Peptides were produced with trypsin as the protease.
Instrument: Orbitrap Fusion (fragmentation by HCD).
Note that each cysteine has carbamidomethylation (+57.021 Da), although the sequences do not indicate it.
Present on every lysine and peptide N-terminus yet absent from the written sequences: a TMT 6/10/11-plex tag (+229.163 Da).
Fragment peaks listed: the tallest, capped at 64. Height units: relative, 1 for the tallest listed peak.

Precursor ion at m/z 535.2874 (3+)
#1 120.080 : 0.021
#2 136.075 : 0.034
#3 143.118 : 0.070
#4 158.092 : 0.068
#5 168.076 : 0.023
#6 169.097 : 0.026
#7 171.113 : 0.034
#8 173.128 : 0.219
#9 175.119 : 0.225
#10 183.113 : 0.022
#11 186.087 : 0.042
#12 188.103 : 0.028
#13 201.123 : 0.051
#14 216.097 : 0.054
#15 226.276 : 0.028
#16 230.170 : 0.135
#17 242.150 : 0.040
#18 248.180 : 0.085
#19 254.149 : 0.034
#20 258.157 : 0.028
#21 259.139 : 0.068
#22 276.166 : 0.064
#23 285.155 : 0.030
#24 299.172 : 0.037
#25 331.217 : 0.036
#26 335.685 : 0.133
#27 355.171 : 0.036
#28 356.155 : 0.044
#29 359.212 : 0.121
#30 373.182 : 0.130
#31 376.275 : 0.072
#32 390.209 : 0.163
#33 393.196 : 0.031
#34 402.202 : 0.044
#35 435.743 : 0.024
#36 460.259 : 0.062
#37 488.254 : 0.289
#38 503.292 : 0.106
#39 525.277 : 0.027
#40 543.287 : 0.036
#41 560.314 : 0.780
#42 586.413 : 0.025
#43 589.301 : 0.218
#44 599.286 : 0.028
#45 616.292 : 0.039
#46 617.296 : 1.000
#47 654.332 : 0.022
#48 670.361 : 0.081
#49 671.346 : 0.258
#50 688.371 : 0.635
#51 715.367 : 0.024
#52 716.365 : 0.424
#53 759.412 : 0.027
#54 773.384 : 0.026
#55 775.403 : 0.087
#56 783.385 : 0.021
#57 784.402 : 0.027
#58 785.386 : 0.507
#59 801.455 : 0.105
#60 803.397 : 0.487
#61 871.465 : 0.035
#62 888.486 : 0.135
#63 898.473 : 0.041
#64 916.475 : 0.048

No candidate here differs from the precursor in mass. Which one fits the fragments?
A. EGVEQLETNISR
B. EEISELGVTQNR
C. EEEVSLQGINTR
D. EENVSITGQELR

Option C, EEEVSLQGINTR. A count of matched b and y ions gives 2 for A, 5 for B, 14 for C and 3 for D.

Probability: 99%
What each peak is: 143.118 is int. GI-CO | 158.092 is y1-NH3+ | 171.113 is int. GI | 173.128 is int. SL-CO | 175.119 is y1+ | 183.113 is int. SL-H2O | 186.087 is int. QG | 188.103 is int. NT-CO | 201.123 is int. SL | 216.097 is int. NT | 230.170 is tag ion | 242.150 is int. LQ | 258.157 is y2-H2O+ | 259.139 is y2-NH3+ | 276.166 is y2+ | 285.155 is int. GIN | 299.172 is int. LQG | 331.217 is a1+ | 335.685 is y6-H2O++ | 359.212 is b1+ | 373.182 is y3-NH3+ | 390.209 is y3+ | 435.743 is y8-H2O++ | 460.259 is a2+ | 488.254 is b2+ | 503.292 is y4+ | 543.287 is y5-NH3+ | 560.314 is y5+ | 589.301 is a3+ | 599.286 is b3-H2O+ | 617.296 is b3+ | 670.361 is y6-H2O+ | 671.346 is y6-NH3+ | 688.371 is y6+ | 716.365 is b4+ | 775.403 is a5+ | 785.386 is b5-H2O+ | 801.455 is y7+ | 803.397 is b5+ | 871.465 is y8-NH3+ | 888.486 is y8+ | 898.473 is b6-H2O+ | 916.475 is b6+